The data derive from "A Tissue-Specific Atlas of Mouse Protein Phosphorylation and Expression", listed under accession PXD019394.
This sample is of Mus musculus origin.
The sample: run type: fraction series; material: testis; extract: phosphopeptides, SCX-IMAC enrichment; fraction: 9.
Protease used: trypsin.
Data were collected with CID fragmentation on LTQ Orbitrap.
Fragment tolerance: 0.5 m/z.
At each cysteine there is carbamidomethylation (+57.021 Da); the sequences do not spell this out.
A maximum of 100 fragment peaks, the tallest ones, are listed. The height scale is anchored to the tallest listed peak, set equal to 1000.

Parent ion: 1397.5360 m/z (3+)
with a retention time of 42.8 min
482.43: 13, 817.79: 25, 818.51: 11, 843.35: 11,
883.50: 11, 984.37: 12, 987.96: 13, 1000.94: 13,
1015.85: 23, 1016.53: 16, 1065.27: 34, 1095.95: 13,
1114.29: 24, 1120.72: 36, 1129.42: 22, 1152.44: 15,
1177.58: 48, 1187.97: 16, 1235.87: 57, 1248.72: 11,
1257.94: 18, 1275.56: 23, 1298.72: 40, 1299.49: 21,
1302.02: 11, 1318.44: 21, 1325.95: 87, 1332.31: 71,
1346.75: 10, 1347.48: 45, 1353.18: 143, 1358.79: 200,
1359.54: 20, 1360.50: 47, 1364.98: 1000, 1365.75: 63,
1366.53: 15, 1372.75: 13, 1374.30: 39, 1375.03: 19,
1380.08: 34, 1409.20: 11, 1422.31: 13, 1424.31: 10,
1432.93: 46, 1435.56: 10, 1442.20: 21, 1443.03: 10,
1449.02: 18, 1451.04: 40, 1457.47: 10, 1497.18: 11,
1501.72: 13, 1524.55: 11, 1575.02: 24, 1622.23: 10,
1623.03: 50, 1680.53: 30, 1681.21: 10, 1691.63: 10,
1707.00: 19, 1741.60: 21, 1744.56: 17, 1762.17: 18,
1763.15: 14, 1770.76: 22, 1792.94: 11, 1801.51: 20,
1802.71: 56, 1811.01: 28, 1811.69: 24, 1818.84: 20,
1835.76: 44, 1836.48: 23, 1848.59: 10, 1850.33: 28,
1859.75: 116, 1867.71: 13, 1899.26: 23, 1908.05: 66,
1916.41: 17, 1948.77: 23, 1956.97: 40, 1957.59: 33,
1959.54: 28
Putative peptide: VVSSVSSSPHQTMDYDDEET[+79.9663]DS[+79.9663]DEDIRETYGYDMK
Confidence in the match: leaning, 65%
Also possible: VVSSVSSSPHQTMDYDDEET[+79.9663]DSDEDIRET[+79.9663]YGYDMK [doubtful, 10%]; VVSSVSSSPHQTMDYDDEETDS[+79.9663]DEDIRET[+79.9663]YGYDMK [doubtful, 5%]; none of these [doubtful, 20%]
Observed mass: 4189.586 Da
Fragment annotation (best match):
817.79	y13++
1235.87	y19++
1275.56	y10
1358.79	y34-H2O+++
1364.98	precursor-H3PO4+++
1801.51	y14
1835.76	b17
1859.75	y30++
1908.05	b33-H3PO4++